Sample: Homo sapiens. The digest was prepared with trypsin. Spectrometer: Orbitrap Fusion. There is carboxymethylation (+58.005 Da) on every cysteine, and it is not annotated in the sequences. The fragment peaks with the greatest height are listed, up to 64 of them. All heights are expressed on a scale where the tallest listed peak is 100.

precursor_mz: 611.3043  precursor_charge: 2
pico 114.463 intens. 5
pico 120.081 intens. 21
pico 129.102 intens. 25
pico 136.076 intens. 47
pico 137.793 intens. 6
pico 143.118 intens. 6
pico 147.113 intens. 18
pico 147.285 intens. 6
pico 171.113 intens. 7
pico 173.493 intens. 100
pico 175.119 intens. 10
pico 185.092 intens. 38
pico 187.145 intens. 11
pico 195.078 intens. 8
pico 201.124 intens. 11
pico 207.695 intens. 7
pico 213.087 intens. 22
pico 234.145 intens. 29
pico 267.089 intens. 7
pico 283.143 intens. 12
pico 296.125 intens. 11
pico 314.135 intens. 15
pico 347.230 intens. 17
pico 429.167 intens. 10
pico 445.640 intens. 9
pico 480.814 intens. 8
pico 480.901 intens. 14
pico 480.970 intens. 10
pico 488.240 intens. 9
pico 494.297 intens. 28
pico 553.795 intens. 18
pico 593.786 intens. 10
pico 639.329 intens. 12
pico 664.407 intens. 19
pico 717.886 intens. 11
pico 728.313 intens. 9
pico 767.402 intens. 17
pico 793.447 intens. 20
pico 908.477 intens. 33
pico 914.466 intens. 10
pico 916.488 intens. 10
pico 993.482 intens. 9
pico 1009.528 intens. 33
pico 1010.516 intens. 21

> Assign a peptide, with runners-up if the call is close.
DPTDEGIFISK (high)

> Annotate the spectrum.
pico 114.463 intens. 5 [n/a]
pico 120.081 intens. 21 [F immonium]
pico 129.102 intens. 25 [y1-H2O+]
pico 136.076 intens. 47 [n/a]
pico 137.793 intens. 6 [n/a]
pico 143.118 intens. 6 [internal GI-CO]
pico 147.113 intens. 18 [y1+]
pico 147.285 intens. 6 [n/a]
pico 171.113 intens. 7 [internal GI]
pico 173.493 intens. 100 [n/a]
pico 175.119 intens. 10 [n/a]
pico 185.092 intens. 38 [a2+]
pico 187.145 intens. 11 [n/a]
pico 195.078 intens. 8 [b2-H2O+]
pico 201.124 intens. 11 [internal IS]
pico 207.695 intens. 7 [n/a]
pico 213.087 intens. 22 [b2+]
pico 234.145 intens. 29 [y2+]
pico 267.089 intens. 7 [n/a]
pico 283.143 intens. 12 [n/a]
pico 296.125 intens. 11 [b3-H2O+]
pico 314.135 intens. 15 [b3+]
pico 347.230 intens. 17 [y3+]
pico 429.167 intens. 10 [b4+]
pico 445.640 intens. 9 [n/a]
pico 480.814 intens. 8 [n/a]
pico 480.901 intens. 14 [n/a]
pico 480.970 intens. 10 [n/a]
pico 488.240 intens. 9 [n/a]
pico 494.297 intens. 28 [y4+]
pico 553.795 intens. 18 [y10++]
pico 593.786 intens. 10 [n/a]
pico 639.329 intens. 12 [n/a]
pico 664.407 intens. 19 [y6+]
pico 717.886 intens. 11 [n/a]
pico 728.313 intens. 9 [b7+]
pico 767.402 intens. 17 [n/a]
pico 793.447 intens. 20 [y7+]
pico 908.477 intens. 33 [y8+]
pico 914.466 intens. 10 [n/a]
pico 916.488 intens. 10 [n/a]
pico 993.482 intens. 9 [n/a]
pico 1009.528 intens. 33 [y9+]
pico 1010.516 intens. 21 [n/a]

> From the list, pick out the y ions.
y1, y2, y3, y4, y6, y7, y8, y9 and y10.

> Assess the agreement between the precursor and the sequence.
The calculated m/z equals 611.3035; accordingly, the error equals +1.3 ppm.